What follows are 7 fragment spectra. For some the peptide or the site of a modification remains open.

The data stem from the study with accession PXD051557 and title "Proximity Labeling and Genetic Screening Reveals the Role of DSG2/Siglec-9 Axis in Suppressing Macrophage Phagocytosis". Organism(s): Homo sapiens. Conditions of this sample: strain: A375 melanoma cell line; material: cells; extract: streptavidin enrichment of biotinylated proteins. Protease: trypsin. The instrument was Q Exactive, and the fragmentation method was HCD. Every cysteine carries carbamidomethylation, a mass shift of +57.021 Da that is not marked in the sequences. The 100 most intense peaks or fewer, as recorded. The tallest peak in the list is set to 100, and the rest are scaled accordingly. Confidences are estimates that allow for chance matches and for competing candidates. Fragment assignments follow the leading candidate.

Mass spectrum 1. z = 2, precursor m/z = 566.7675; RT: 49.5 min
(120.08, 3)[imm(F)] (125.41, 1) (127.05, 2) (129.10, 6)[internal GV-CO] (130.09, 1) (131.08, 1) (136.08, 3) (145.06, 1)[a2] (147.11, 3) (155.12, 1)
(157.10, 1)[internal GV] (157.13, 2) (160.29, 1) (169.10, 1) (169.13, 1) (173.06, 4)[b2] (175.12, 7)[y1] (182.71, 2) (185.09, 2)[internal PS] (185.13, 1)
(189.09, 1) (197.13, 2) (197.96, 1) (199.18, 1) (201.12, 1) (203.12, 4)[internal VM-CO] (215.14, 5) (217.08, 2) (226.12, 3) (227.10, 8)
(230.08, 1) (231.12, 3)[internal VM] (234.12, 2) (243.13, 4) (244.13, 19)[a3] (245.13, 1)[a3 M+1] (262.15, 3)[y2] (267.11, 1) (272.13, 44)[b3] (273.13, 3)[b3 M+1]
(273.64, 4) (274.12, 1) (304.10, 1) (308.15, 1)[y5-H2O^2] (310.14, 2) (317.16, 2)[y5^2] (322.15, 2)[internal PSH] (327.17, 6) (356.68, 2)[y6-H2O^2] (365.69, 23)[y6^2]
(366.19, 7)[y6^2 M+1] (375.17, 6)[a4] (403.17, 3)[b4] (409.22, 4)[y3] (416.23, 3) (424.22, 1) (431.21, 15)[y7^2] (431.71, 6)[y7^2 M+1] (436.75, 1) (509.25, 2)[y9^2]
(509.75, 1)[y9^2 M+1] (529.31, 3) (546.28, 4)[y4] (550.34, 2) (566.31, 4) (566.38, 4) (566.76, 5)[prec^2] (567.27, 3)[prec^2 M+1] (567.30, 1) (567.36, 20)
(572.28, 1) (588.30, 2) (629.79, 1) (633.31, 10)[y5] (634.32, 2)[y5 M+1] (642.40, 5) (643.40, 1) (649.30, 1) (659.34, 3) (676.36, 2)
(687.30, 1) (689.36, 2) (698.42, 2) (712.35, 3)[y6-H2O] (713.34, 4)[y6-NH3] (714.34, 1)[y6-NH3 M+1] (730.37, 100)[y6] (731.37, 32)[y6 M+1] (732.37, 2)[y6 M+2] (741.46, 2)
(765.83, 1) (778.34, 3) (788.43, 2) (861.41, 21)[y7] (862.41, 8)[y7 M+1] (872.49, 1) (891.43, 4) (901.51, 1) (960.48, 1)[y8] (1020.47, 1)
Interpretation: N[+0.9840]GVMPSHFSR
Conf.: very strong
Next best: none found

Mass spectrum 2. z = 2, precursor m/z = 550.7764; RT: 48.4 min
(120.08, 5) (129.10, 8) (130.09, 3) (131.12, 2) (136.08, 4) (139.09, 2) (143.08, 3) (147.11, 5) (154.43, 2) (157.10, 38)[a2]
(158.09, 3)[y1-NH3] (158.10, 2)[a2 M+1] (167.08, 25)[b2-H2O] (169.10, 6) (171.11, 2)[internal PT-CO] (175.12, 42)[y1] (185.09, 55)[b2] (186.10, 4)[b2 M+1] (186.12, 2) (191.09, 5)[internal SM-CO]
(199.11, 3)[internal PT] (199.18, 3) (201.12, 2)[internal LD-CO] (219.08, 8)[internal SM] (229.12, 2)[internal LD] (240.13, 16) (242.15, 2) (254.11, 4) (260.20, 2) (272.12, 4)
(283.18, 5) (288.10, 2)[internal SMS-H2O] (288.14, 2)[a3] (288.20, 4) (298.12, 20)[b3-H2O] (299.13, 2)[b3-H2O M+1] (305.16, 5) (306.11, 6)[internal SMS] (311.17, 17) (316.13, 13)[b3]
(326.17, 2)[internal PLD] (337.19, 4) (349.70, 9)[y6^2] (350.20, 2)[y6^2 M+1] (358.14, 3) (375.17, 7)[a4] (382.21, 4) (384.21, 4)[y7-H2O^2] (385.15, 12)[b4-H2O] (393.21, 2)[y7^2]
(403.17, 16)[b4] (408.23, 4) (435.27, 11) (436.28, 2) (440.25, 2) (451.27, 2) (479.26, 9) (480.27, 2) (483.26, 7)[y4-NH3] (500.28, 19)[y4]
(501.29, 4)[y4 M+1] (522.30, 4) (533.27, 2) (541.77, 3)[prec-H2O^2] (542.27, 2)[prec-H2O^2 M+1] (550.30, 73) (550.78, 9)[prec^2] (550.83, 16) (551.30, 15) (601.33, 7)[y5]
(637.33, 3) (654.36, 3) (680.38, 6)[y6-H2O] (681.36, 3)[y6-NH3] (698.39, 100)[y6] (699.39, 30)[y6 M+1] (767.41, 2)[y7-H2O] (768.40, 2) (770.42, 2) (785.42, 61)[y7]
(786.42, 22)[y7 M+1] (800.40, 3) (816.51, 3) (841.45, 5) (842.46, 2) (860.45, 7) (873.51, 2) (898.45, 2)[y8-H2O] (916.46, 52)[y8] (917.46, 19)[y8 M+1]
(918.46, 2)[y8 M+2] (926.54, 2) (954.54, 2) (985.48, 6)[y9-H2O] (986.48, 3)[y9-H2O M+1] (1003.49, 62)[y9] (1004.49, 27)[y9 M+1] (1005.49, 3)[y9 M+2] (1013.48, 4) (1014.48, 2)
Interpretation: PSMSPTPLDR
Conf.: very strong
Next best: none found

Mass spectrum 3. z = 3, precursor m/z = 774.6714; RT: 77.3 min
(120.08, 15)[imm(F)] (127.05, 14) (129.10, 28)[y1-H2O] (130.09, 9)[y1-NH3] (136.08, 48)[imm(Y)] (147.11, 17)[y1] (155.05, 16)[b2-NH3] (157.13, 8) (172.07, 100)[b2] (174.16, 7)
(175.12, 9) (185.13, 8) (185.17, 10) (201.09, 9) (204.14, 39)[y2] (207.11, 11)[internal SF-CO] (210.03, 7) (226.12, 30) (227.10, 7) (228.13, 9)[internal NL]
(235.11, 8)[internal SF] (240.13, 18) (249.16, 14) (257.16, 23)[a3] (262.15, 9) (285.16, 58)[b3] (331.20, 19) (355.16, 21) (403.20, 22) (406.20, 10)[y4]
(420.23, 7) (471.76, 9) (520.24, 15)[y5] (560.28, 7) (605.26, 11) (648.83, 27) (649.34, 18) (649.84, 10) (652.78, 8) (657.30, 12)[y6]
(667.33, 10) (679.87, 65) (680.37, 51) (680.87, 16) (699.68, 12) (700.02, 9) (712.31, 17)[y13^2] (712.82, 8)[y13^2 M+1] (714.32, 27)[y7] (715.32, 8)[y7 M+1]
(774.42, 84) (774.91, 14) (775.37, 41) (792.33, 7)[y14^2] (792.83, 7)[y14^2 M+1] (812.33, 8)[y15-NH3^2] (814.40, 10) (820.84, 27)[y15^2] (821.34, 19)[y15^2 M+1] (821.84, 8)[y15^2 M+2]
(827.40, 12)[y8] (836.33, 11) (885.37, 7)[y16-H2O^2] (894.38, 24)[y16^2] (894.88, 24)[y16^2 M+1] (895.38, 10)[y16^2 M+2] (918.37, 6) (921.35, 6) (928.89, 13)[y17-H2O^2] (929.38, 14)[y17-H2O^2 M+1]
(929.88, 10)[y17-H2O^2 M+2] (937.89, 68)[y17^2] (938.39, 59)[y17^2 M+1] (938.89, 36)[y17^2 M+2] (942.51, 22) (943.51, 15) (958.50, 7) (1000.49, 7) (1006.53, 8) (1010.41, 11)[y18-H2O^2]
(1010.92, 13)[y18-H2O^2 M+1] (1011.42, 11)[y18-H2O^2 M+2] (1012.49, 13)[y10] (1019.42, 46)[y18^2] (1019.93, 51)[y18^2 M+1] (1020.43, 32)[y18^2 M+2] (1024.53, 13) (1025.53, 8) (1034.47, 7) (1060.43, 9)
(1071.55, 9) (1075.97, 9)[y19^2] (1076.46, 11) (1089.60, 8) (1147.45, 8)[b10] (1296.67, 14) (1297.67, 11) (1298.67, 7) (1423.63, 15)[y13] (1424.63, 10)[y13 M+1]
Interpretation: GNLYSFGCPEYGQLGHNSDGK with a sodium ion in place of a proton (+21.982 Da) (unlocalised)
Conf.: strong
Next best: none found

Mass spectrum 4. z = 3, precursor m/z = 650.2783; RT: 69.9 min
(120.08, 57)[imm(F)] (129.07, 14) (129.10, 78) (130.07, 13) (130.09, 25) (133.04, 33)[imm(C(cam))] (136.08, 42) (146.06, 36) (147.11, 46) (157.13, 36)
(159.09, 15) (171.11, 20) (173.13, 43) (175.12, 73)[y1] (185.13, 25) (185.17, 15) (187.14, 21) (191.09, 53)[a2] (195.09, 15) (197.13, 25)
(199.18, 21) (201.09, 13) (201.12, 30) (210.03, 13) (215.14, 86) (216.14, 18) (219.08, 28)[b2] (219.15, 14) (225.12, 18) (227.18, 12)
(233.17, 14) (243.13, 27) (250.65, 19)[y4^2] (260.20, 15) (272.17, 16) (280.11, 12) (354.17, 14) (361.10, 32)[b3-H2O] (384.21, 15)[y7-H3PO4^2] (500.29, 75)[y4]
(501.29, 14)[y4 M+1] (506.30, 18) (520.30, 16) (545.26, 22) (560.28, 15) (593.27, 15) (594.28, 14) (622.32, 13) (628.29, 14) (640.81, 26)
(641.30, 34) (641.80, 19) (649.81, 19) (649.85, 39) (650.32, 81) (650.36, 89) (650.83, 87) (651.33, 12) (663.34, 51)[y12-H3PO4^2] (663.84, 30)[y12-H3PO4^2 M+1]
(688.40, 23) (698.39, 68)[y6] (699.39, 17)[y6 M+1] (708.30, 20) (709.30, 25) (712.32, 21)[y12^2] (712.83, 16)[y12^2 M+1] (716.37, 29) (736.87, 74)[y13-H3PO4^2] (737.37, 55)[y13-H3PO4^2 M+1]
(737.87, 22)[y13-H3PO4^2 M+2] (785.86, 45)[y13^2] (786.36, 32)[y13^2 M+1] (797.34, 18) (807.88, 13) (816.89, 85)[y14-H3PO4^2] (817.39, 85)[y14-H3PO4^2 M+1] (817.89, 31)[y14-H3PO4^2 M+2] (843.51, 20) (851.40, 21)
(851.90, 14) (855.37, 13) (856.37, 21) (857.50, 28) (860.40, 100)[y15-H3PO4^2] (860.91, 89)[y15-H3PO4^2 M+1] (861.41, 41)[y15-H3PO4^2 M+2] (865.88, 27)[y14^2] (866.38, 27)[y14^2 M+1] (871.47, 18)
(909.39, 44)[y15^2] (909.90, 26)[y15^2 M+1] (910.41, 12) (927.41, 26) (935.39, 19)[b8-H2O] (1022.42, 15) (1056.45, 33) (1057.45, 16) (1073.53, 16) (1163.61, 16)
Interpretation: MSCFSRPSMS[+79.9663]PTPLDR
Conf.: strong
Next best: none found

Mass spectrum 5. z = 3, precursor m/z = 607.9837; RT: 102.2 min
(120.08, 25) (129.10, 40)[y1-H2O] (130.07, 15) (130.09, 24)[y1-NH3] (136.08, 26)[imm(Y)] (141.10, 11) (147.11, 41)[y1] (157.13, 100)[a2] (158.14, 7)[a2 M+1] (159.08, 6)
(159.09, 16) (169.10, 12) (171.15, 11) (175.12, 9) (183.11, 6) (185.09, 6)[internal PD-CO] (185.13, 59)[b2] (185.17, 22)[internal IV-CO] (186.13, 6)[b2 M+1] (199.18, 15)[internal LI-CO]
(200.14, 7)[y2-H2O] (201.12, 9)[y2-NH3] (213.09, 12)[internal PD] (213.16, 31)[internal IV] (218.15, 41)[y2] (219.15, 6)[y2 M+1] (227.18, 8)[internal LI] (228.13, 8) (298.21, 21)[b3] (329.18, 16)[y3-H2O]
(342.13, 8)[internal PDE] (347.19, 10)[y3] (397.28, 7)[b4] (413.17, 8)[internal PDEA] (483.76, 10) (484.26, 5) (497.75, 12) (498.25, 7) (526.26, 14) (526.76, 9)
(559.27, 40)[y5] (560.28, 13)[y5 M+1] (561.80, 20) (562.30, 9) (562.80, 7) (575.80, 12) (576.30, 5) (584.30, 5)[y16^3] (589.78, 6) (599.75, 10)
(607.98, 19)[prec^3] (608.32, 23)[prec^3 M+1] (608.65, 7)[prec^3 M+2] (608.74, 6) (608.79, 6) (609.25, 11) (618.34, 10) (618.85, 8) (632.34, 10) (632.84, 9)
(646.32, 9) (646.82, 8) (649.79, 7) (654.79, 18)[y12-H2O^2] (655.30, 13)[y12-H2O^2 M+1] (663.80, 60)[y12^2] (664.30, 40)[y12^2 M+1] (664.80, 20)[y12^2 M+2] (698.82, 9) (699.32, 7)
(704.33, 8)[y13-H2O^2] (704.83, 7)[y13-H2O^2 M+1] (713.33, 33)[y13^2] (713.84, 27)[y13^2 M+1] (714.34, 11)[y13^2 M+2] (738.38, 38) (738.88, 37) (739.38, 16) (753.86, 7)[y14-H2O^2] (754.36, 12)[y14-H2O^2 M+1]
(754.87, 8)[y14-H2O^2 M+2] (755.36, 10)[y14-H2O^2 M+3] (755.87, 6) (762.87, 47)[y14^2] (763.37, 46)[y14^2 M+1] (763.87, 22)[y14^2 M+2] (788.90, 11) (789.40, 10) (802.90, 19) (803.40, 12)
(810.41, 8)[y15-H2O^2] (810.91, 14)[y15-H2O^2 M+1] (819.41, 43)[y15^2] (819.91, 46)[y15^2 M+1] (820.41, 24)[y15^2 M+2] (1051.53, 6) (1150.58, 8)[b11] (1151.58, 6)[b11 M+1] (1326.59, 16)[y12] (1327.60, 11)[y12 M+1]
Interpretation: ALIVVPYAEGVIPDEAK and a calcium ion in place of two protons (+37.947 Da), position not fixed by the fragments
Conf.: strong
Next best: none found

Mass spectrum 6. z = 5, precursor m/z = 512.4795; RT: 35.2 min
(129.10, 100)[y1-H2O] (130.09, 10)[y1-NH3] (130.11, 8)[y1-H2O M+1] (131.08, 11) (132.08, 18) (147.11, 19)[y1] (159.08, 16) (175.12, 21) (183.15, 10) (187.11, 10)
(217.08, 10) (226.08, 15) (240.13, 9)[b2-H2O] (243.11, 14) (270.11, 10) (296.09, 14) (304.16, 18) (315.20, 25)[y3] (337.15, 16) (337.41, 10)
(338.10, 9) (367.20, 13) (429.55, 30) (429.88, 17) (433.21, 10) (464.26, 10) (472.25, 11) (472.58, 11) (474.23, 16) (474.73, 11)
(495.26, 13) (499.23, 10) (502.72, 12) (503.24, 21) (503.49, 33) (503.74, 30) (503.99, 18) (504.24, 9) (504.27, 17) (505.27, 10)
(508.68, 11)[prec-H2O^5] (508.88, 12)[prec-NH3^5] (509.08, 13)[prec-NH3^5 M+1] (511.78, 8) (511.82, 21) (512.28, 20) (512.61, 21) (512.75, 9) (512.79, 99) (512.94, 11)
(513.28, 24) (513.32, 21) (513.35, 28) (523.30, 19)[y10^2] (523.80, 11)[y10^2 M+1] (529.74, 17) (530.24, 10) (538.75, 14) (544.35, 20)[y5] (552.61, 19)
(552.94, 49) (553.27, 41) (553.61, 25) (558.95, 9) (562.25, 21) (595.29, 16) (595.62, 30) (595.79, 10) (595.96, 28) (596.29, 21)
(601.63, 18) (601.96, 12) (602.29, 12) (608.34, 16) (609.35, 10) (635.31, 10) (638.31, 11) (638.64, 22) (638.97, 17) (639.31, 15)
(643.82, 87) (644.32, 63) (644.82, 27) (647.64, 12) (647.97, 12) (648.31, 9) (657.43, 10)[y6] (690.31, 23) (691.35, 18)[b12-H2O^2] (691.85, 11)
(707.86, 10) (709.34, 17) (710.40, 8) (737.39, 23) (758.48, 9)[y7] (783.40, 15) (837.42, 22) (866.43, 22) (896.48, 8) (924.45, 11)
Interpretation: EKENTNKRPSQSIASETLTKPAK selected as M+1
Conf.: strong
Next best: none found

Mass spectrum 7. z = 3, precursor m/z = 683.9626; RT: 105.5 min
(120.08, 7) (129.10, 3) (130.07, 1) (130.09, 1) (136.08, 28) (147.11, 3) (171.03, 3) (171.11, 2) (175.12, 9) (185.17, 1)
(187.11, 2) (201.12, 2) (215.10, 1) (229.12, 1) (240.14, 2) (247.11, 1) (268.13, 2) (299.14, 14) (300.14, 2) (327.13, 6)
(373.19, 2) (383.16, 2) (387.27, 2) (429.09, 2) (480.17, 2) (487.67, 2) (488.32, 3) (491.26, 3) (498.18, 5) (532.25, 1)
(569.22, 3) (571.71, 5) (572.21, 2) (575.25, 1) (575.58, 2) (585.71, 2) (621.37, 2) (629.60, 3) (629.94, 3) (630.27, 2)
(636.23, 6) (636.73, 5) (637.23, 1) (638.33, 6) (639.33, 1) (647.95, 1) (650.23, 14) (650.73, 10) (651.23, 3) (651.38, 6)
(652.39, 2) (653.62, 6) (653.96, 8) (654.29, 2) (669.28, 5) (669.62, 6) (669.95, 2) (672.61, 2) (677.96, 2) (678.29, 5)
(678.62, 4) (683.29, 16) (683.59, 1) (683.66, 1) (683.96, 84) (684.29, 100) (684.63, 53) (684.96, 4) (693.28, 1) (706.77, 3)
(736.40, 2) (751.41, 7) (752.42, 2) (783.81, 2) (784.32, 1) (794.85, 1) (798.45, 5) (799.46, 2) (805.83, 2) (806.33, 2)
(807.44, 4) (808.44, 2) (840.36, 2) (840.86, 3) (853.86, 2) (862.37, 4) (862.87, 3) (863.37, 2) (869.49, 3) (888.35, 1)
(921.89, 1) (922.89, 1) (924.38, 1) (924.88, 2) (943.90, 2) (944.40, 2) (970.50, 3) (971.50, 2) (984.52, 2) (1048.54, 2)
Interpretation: no reliable match